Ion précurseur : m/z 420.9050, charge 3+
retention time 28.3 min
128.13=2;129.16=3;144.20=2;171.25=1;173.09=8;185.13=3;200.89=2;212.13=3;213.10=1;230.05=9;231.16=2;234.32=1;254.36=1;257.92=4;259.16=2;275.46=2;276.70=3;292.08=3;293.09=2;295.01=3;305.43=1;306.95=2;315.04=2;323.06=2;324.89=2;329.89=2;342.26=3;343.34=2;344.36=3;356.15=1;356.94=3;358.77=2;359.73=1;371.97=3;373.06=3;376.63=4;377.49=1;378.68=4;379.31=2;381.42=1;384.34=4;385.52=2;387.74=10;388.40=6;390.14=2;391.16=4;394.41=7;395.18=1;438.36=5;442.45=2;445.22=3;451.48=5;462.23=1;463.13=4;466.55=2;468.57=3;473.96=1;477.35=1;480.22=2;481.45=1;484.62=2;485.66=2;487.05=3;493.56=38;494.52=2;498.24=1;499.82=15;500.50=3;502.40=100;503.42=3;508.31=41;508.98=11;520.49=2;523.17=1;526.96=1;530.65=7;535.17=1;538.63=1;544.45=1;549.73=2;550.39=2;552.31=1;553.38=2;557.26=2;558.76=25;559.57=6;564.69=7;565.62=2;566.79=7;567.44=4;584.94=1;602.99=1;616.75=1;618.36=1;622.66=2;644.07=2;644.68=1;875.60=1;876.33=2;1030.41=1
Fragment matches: nothing assigned
Hits: unidentified
Precursor neutral mass: 1259.693 Da

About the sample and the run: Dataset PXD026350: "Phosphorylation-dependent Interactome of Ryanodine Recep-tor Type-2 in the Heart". Source organism: Mus musculus. The study maps proteins that bind the cardiac ryanodine receptor RyR2 in mouse ventricles and asks how phosphorylation at serine 2814 changes these interactions. Wild-type ventricular lysates were pulled down with anti-RyR2 antibody, IgG isotype control or beads only. Parallel anti-RyR2 pull-downs were done from wild-type, S2814A (non-phosphorylatable) and S2814D (phosphomimetic) knock-in mice. Sample details: material: heart ventricle lysate. The digest was prepared with trypsin. Acquisition details: instrument LTQ Orbitrap Discovery, fragmentation CID. Fragments were measured at unit resolution, so match them within 0.5 m/z.